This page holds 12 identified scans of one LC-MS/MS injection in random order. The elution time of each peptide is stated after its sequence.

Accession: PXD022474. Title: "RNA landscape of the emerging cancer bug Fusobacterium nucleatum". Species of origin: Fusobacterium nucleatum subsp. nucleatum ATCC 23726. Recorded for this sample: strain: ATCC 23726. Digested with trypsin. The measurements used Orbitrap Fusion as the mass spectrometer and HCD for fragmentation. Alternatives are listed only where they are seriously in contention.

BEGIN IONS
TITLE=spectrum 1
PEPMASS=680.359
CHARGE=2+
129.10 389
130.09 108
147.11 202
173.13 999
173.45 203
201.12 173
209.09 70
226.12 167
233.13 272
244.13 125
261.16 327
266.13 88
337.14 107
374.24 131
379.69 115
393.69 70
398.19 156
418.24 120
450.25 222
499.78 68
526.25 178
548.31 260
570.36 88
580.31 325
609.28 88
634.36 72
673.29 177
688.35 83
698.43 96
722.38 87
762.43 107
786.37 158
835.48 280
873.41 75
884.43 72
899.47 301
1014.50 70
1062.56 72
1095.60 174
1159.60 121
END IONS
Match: SLPYHQM(+15.99)ILNK
Posterior probability: 0.99
Assigned peaks: 129.10 [y1-H2O]; 130.09 [y1-NH3]; 147.11 [y1]; 173.13 [a2]; 201.12 [b2]; 244.13 [y2-NH3]; 261.16 [y2]; 266.13 [HQ internal]; 374.24 [y3]; 398.19 [PYH internal]; 418.24 [y7-CH4SO++]; 450.25 [y7++]; 526.25 [PYHQ internal]; 548.31 [y9-CH4SO++]; 580.31 [y9++]; 634.36 [y5]; 673.29 [PYHQM(+15.99) internal]; 698.43 [y6-CH4SO]; 762.43 [y6]; 786.37 [PYHQM(+15.99)I internal]; 873.41 [b7]; 899.47 [y7]; 1062.56 [y8]; 1095.60 [y9-CH4SO]; 1159.60 [y9]
Retention time: 22.8 min

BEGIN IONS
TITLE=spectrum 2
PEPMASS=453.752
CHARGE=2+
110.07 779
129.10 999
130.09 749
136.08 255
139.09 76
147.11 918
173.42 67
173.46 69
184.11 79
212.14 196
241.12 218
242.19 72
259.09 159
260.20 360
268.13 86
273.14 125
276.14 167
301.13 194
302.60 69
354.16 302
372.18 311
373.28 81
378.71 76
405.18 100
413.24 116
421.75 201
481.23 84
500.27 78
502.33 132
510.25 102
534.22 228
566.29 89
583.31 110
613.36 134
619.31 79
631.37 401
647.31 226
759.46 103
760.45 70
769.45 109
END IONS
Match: M(+15.99)KEEILK
Posterior probability: 0.99
Assigned peaks: 129.10 [y1-H2O]; 130.09 [y1-NH3]; 147.11 [y1]; 212.14 [b2-CH4SO]; 242.19 [y2-H2O]; 259.09 [EE internal]; 260.20 [y2]; 276.14 [b2]; 372.18 [EEI internal]; 373.28 [y3]; 405.18 [b3]; 421.75 [prec-CH4SO++]; 502.33 [y4]; 534.22 [b4]; 583.31 [b5-CH4SO]; 613.36 [y5-H2O]; 619.31 [a5]; 631.37 [y5]; 647.31 [b5]; 759.46 [y6]
Retention time: 18.0 min

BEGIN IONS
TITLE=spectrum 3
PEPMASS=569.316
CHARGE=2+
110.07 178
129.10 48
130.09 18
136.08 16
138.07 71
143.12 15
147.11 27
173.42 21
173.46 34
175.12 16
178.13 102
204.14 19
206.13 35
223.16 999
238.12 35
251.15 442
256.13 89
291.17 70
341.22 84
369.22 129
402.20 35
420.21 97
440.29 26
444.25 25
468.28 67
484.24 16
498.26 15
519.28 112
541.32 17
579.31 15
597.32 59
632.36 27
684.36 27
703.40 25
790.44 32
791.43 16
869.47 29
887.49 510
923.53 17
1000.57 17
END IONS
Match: HIPSAIVESGK
Posterior probability: 0.99
Assigned peaks: 110.07 [imm. H]; 129.10 [y1-H2O]; 130.09 [y1-NH3]; 147.11 [y1]; 204.14 [y2]; 223.16 [a2]; 238.12 [PSA-H2O internal]; 251.15 [b2]; 256.13 [PSA internal]; 291.17 [y3]; 369.22 [IPSA internal]; 402.20 [y4-H2O]; 420.21 [y4]; 444.25 [y9++]; 468.28 [PSAIV internal]; 519.28 [y5]; 597.32 [PSAIVE internal]; 632.36 [y6]; 703.40 [y7]; 790.44 [y8]; 869.47 [y9-H2O]; 887.49 [y9]; 1000.57 [y10]
Retention time: 21.2 min

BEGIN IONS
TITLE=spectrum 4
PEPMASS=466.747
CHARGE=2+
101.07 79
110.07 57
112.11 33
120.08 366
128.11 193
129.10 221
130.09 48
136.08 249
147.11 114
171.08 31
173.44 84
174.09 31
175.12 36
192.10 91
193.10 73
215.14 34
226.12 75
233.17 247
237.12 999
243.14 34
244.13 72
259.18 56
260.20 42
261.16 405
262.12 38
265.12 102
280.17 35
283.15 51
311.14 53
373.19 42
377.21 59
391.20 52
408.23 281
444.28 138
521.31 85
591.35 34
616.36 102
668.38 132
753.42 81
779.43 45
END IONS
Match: TYFIFNK
Posterior probability: 0.99
Assigned peaks: 120.08 [imm. F]; 129.10 [y1-H2O]; 130.09 [y1-NH3]; 136.08 [imm. Y]; 147.11 [y1]; 237.12 [a2]; 243.14 [y2-H2O]; 244.13 [y2-NH3]; 261.16 [y2]; 265.12 [b2]; 283.15 [YF-CO internal]; 311.14 [YF internal]; 391.20 [y3-NH3]; 408.23 [y3]; 521.31 [y4]; 668.38 [y5]
Retention time: 30.3 min

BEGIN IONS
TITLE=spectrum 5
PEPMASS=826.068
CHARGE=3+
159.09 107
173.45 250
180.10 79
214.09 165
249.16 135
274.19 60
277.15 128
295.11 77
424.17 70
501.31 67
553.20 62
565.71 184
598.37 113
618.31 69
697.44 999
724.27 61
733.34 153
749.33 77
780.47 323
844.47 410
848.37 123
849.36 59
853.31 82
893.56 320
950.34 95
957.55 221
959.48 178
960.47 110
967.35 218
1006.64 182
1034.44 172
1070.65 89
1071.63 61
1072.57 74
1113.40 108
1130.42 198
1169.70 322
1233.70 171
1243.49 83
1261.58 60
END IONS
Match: FM(+15.99)EEGNENYIYLIM(+15.99)PVNIRV
Posterior probability: 0.99
Assigned peaks: 249.16 [YI-CO internal]; 274.19 [y2]; 277.15 [YI internal]; 295.11 [b2]; 501.31 [y4]; 553.20 [b4]; 697.44 [y6]; 724.27 [b6]; 780.47 [y7-CH4SO]; 844.47 [y7]; 853.31 [b7]; 893.56 [y8-CH4SO]; 950.34 [b8-NH3]; 957.55 [y8]; 967.35 [b8]; 1006.64 [y9-CH4SO]; 1070.65 [y9]; 1113.40 [b9-NH3]; 1130.42 [b9]; 1169.70 [y10-CH4SO]; 1233.70 [y10]; 1243.49 [b10]
Retention time: 36.3 min

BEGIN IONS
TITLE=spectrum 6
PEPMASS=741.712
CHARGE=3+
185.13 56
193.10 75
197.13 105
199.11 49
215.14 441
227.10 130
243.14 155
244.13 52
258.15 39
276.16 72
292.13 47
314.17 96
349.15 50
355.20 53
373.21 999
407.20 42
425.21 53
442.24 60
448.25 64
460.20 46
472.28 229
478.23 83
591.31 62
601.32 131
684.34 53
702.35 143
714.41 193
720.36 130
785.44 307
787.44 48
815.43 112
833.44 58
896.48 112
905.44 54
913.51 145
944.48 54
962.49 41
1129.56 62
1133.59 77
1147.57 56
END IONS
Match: EIYDKAIEQGYQALEVPEK
Posterior probability: 0.99
Assigned peaks: 185.13 [AI internal]; 197.13 [VP internal]; 199.11 [PE-CO internal]; 215.14 [a2]; 227.10 [PE internal]; 243.14 [b2]; 244.13 [DK internal]; 258.15 [y2-H2O]; 276.16 [y2]; 292.13 [YQ internal]; 314.17 [AIE internal]; 349.15 [QGY internal]; 355.20 [y3-H2O]; 373.21 [y3]; 407.20 [YDK internal]; 448.25 [y8-H2O++]; 472.28 [y4]; 478.23 [YDKA internal]; 601.32 [y5]; 702.35 [b6-H2O]; 714.41 [y6]; 720.36 [b6]; 785.44 [y7]; 815.43 [b7-H2O]; 833.44 [b7]; 896.48 [y8-NH3]; 913.51 [y8]; 944.48 [b8-H2O]; 962.49 [b8]; 1129.56 [b10-H2O]; 1133.59 [y10]; 1147.57 [b10]
Retention time: 29.6 min

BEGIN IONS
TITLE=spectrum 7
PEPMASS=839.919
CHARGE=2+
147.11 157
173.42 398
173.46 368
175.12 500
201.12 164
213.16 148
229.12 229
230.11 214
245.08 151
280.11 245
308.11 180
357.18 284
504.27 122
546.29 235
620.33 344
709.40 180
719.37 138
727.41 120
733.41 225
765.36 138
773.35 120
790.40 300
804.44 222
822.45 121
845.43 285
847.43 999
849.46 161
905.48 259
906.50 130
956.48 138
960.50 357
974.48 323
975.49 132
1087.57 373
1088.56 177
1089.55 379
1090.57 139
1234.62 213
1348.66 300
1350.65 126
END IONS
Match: DSKNFLEALDELER
Posterior probability: 0.99
Assigned peaks: 175.12 [y1]; 546.29 [y4]; 845.43 [y7]; 956.48 [y8-H2O]; 974.48 [y8]; 1087.57 [y9]; 1234.62 [y10]; 1348.66 [y11]
Retention time: 35.2 min

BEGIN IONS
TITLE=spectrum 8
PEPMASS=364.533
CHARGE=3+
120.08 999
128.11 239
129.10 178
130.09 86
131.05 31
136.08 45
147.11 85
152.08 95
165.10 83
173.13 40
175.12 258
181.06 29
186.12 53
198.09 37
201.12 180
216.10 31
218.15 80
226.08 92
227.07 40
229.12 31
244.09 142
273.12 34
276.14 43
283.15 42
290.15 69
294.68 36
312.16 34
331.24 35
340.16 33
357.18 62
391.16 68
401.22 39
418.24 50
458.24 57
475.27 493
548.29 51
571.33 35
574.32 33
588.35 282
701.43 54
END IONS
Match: FQDILGKDR
Posterior probability: 0.99
Assigned peaks: 120.08 [imm. F]; 175.12 [y1]; 186.12 [GK internal]; 201.12 [DI-CO internal]; 216.10 [QD-CO internal]; 229.12 [DI internal]; 244.09 [QD internal]; 273.12 [y2-NH3]; 276.14 [b2]; 290.15 [y2]; 294.68 [y5++]; 357.18 [QDI internal]; 391.16 [b3]; 401.22 [y3-NH3]; 418.24 [y3]; 458.24 [y4-NH3]; 475.27 [y4]; 588.35 [y5]; 701.43 [y6]
Retention time: 23.9 min

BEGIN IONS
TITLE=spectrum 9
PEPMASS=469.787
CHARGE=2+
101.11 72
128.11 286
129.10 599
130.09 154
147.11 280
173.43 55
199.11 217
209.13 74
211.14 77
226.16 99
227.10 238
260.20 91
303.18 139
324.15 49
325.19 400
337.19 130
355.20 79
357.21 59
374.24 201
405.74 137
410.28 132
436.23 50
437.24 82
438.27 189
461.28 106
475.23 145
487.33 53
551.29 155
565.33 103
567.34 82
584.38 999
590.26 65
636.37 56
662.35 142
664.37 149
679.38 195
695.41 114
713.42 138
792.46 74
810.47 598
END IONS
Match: KPEPLNIK
Posterior probability: 0.99
Assigned peaks: 101.11 [a1]; 129.10 [y1-H2O]; 130.09 [y1-NH3]; 147.11 [y1]; 199.11 [PE-CO internal]; 209.13 [b2-NH3]; 211.14 [PL internal]; 226.16 [b2]; 227.10 [PE internal]; 260.20 [y2]; 324.15 [PEP internal]; 325.19 [PLN internal]; 337.19 [b3-H2O]; 355.20 [b3]; 357.21 [y6++]; 374.24 [y3]; 405.74 [y7++]; 437.24 [PEPL internal]; 438.27 [PLNI internal]; 461.28 [prec-NH3++]; 487.33 [y4]; 551.29 [PEPLN internal]; 565.33 [b5]; 584.38 [y5]; 662.35 [b6-NH3]; 664.37 [PEPLNI internal]; 679.38 [b6]; 695.41 [y6-H2O]; 713.42 [y6]; 792.46 [b7]; 810.47 [y7]
Retention time: 20.3 min

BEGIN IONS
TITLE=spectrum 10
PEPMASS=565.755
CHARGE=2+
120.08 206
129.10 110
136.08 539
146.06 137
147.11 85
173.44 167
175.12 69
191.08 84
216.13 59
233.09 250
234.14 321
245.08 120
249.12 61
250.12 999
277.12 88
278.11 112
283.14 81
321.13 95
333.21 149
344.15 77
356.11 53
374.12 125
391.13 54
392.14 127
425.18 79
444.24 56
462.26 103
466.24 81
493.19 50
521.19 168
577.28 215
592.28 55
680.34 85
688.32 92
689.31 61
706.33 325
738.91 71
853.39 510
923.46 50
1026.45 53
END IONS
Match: NYFEDEVSK
Posterior probability: 0.99
Assigned peaks: 120.08 [imm. F]; 129.10 [y1-H2O]; 136.08 [imm. Y]; 147.11 [y1]; 216.13 [y2-H2O]; 234.14 [y2]; 245.08 [ED internal]; 249.12 [FE-CO internal]; 250.12 [a2]; 277.12 [FE internal]; 278.11 [b2]; 333.21 [y3]; 344.15 [DEV internal]; 356.11 [EDE-H2O internal]; 374.12 [EDE internal]; 392.14 [FED internal]; 425.18 [b3]; 444.24 [y4-H2O]; 462.26 [y4]; 521.19 [FEDE internal]; 577.28 [y5]; 688.32 [y6-H2O]; 706.33 [y6]; 853.39 [y7]
Retention time: 24.8 min

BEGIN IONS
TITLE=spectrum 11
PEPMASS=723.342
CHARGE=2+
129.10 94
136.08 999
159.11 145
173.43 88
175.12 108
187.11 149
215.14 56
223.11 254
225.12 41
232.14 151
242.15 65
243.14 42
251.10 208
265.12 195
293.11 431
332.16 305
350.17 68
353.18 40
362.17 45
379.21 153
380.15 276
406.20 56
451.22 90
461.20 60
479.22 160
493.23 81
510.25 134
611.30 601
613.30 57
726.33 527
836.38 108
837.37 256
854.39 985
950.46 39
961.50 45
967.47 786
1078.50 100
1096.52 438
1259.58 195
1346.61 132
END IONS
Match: VSYEIQDTMFGR
Posterior probability: 0.99
Assigned peaks: 136.08 [imm. Y]; 159.11 [a2]; 175.12 [y1]; 187.11 [b2]; 223.11 [SY-CO internal]; 225.12 [EI-H2O internal]; 232.14 [y2]; 242.15 [IQ internal]; 243.14 [EI internal]; 251.10 [SY internal]; 265.12 [YE-CO internal]; 293.11 [YE internal]; 332.16 [b3-H2O]; 350.17 [b3]; 379.21 [y3]; 380.15 [SYE internal]; 406.20 [YEI internal]; 451.22 [a4]; 461.20 [b4-H2O]; 479.22 [b4]; 493.23 [y4-NH3]; 510.25 [y4]; 611.30 [y5]; 726.33 [y6]; 836.38 [y7-H2O]; 837.37 [y7-NH3]; 854.39 [y7]; 950.46 [y8-NH3]; 967.47 [y8]; 1078.50 [y9-H2O]; 1096.52 [y9]; 1259.58 [y10]; 1346.61 [y11]
Retention time: 30.2 min

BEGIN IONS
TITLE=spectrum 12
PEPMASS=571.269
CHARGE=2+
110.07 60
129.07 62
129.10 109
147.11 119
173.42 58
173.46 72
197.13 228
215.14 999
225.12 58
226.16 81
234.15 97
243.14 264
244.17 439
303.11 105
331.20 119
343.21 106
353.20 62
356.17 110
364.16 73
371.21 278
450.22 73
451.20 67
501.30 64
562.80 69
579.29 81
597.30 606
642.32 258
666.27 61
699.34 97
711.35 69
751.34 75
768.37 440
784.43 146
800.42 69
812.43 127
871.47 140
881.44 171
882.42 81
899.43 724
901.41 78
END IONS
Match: EIMGNPEHSK
Posterior probability: 0.99
Assigned peaks: 110.07 [imm. H]; 129.10 [y1-H2O]; 147.11 [y1]; 215.14 [a2]; 225.12 [b2-H2O]; 234.15 [y2]; 243.14 [b2]; 303.11 [MGN internal]; 353.20 [y3-H2O]; 356.17 [b3-H2O]; 364.16 [PEH internal]; 371.21 [y3]; 579.29 [y5-H2O]; 597.30 [y5]; 711.35 [y6]; 751.34 [y7-NH3]; 768.37 [y7]
Retention time: 17.7 min